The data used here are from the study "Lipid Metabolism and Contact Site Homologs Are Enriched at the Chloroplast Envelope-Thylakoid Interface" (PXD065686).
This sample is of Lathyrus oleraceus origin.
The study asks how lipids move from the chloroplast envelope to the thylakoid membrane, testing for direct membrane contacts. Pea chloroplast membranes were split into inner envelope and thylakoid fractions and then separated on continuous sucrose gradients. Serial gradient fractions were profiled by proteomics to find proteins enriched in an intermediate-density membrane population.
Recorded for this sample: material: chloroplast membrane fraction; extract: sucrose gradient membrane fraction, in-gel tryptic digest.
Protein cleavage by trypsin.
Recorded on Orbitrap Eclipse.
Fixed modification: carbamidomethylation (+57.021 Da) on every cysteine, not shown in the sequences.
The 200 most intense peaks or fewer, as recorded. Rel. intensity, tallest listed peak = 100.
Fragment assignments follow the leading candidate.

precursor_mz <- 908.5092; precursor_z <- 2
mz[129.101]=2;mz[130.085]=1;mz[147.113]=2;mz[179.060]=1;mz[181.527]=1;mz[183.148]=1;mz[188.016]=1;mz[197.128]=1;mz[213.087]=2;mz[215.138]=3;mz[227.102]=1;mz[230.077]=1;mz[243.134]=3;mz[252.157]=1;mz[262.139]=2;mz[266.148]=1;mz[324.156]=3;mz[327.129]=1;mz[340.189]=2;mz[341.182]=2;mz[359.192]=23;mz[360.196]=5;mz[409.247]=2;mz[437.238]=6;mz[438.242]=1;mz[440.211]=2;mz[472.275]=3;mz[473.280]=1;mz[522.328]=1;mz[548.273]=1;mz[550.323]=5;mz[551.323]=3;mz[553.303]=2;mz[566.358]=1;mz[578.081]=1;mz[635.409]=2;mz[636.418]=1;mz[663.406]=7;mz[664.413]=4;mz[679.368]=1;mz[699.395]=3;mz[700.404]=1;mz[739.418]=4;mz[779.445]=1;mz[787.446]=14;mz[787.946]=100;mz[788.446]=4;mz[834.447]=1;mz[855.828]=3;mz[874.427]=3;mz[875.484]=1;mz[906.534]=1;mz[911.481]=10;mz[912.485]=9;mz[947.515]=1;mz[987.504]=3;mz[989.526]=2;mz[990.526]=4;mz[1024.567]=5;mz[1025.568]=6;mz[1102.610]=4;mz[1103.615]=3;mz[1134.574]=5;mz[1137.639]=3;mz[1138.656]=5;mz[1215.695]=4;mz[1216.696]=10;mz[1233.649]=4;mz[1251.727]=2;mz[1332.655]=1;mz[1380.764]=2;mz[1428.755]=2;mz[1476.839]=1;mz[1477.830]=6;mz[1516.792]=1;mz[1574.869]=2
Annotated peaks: [(147.113, "y1 +K"), (262.139, "y2 +D"), (359.192, "y3 +P"), (472.275, "y4 +L"), (699.395, "y6 +NI"), (911.481, "y8 +PD"), (1024.567, "y9 +L"), (1137.639, "y10 +I"), (1476.839, "y13 +PEL"), (787.446, "y14^2+ +P"), (243.134, "b2 +EI"), (340.189, "b3 +P"), (437.238, "b4 +P"), (679.368, "b6 +EL"), (129.101, "y1-18"), (130.085, "y1-17"), (341.182, "y3-18"), (548.273, "b5-18"), (215.138, "a2"), (409.247, "a4"), (324.156, "PPE internal"), (327.129, "PDN internal"), (440.211, "LPDN internal"), (550.323, "PPELI internal"), (566.358, "PELIL internal"), (663.406, "PPELIL internal"), (360.196, "y3 iso1"), (438.242, "b4 iso1"), (473.280, "y4 iso1"), (551.323, "PPELI internal iso1"), (664.413, "PPELIL internal iso1"), (700.404, "y6 iso1"), (912.485, "y8 iso1")]
Candidate peptides:
1. EIPPELILPDNILPDK	99%
Modifications: none
Calculated mass: 1815.0030 Da
Intensity explained: 39%
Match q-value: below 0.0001
Protein match: Gamma carbonic anhydrase 2 (KIW84_050530, A0A9D4WJY9)
Location: 251-266
Precursor neutral mass: 1815.004 Da
Stretches of unproven order: E1-I2, E5-L6, P9-D10, N11-I12
Likely also present: DNAPSVVFIDELDAVGR/2 at m/z 908.96, with b2 230.077, y8 874.427, y9 987.504, y10 1134.574, y11 1233.649, y14 1516.792